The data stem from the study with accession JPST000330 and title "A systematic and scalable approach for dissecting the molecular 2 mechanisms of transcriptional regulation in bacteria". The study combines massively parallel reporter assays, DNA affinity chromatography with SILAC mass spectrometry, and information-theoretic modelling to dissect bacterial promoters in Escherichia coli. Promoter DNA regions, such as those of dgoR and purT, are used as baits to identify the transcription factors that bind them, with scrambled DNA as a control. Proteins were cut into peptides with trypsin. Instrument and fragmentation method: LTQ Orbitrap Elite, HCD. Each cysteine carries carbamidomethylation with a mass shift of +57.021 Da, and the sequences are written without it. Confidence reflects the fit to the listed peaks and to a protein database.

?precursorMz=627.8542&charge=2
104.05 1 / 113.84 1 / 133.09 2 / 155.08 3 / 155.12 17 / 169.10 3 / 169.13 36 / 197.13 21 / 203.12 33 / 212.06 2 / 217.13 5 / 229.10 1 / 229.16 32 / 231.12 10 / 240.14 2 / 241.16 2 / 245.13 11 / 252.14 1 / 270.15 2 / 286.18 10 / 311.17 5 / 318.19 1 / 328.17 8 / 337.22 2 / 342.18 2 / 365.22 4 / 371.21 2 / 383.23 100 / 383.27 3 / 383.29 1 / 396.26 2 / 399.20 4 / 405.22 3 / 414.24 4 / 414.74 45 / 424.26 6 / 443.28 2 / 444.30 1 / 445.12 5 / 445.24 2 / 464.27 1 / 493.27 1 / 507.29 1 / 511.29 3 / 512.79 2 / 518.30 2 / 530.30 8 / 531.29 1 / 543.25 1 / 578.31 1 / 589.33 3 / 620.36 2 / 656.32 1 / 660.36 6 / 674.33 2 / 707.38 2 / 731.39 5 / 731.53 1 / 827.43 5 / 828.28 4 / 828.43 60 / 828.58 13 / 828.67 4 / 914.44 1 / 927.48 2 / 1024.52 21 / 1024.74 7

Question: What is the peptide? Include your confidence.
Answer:
  VMPVPAAALSYK(+8) (99%)

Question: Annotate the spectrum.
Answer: 104.05 is Imm-M, 203.12 is a2, 231.12 is b2, 240.14 is int. PAA, 311.17 is int. PAAA, 318.19 is y2, 328.17 is b3, 365.22 is int. PVPA, 405.22 is y3, 414.74 is y8^2, 424.26 is int. PAAAL, 464.27 is y9^2, 507.29 is int. PVPAAA, 511.29 is int. PAAALS, 512.79 is y10^2, 518.30 is y4, 578.31 is y11^2, 589.33 is y5, 660.36 is y6, 731.39 is y7, 828.43 is y8

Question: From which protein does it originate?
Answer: D-alanyl-D-alanine endopeptidase (pbpG, P0AFI5), residues 282 to 293.

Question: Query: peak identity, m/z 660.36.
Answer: The ion y6 accounts for m/z 660.36: the last 6 residues (AALSYK), charge 1+.

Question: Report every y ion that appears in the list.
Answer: y2, y3, y4, y5, y6, y7, y8, y9, y10 and y11.

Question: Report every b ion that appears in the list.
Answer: b2 and b3.